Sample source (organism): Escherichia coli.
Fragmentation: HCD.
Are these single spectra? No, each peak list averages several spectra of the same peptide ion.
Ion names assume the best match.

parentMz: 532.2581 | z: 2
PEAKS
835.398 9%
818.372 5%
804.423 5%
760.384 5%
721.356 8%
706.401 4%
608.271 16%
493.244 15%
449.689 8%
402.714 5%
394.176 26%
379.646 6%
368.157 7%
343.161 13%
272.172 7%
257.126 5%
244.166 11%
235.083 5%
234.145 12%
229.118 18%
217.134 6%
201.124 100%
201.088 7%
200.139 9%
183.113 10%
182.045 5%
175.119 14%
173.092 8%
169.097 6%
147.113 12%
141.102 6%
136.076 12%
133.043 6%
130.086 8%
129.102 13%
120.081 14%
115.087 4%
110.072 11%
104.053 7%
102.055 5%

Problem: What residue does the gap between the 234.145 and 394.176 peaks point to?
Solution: The spacing of 160.031 matches cysteine (C) with carbamidomethylation, whose residue mass is 160.031.

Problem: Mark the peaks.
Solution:
y1 147.113
y2 234.145
y3 394.176
y4 493.244
y5 608.271
y6 721.356
y7 835.398
b2 229.118
b3 343.161
y1-H2O 129.102
y1-NH3 130.086
y7-NH3 818.372
a2 201.124
C(cam) immonium 133.043

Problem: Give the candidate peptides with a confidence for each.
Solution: DLNLDVC[+57.0215]SK - near certain

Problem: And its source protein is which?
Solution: Large ribosomal subunit protein bL31 (rpmE, P0A7M9), residues 31 to 39.

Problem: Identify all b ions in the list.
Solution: b2 and b3.

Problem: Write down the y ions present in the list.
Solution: y1, y2, y3, y4, y5, y6 and y7.

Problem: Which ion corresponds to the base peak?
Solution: m/z 201.124, ion a2, the first 2 residues (DL), charge 1+, minus CO.